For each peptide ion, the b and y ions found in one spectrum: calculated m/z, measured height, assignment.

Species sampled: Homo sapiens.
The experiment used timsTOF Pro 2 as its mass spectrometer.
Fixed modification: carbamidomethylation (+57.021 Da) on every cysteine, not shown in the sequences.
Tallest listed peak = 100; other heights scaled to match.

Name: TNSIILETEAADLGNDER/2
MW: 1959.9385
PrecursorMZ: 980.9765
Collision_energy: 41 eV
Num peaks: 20
303.130 56 b3
416.214 48 b4
529.298 84 b5
533.231 63 y4
590.253 61 y5
642.382 56 b6
703.337 12 y6
771.425 100 b7
818.364 60 y7
872.472 29 b8
889.401 64 y8
960.438 43 y9
1001.515 49 b9
1072.552 33 b10
1089.481 40 y10
1143.589 26 b11
1190.528 14 y11
1319.571 14 y12
1432.655 23 y13
1545.739 23 y14

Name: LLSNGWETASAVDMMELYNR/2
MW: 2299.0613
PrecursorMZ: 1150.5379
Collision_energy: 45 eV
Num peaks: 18
428.250 52 b4
452.225 60 y3
565.309 60 y4
671.351 13 b6
694.352 100 y5
800.394 62 b7
825.392 24 y6
901.441 27 b8
956.433 37 y7
972.479 30 b9
1059.510 55 b10
1071.460 32 y8
1130.548 50 b11
1170.528 51 y9
1229.616 60 b12
1241.565 12 y10
1328.597 18 y11
1399.634 37 y12

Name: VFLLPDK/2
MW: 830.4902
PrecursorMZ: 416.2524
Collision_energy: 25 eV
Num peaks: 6
262.140 40 y2
359.193 100 y3
360.228 20 b3
472.277 30 y4
585.361 26 y5
732.429 46 y6

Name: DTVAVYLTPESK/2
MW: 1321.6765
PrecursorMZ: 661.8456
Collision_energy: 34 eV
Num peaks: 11
217.082 31 b2
316.150 33 b3
387.187 42 b4
460.240 52 y4
486.256 32 b5
561.288 24 y5
674.372 12 y6
837.435 100 y7
936.504 5 y8
1007.541 30 y9
1106.609 21 y10

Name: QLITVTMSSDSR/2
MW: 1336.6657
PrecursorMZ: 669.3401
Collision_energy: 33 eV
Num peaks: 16
242.150 41 b2
262.151 54 y2
355.234 37 b3
377.178 16 y3
456.282 37 b4
464.210 7 y4
551.242 77 y5
555.350 33 b5
656.398 20 b6
682.282 91 y6
783.330 100 y7
874.470 6 b8
882.399 61 y8
983.446 75 y9
1096.530 30 y10
1209.614 6 y11

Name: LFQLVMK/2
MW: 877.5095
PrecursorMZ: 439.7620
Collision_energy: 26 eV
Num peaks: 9
261.160 12 b2
278.153 18 y2
377.222 27 y3
389.218 37 b3
490.306 31 y4
502.302 24 b4
601.371 6 b5
618.364 100 y5
765.433 53 y6

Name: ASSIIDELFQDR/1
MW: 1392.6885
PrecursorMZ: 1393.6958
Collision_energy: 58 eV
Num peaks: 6
678.357 54 y5
716.346 55 b7
807.400 100 y6
922.427 30 y7
976.499 14 b9
1104.557 34 b10

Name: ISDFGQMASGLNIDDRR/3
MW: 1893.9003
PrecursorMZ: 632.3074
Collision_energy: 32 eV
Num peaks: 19
316.150 21 b3
331.220 23 y2
446.247 11 y3
463.219 24 b4
479.757 12 y8 2+
520.240 20 b5
523.273 10 y9 2+
558.791 31 y10 2+
561.274 13 y4
624.312 31 y11 2+
688.341 29 y12 2+
716.852 68 y13 2+
790.386 40 y14 2+
847.899 67 y15 2+
891.415 100 y16 2+
1045.538 3 y9
1116.576 20 y10
1221.557 6 b12
1449.668 9 b14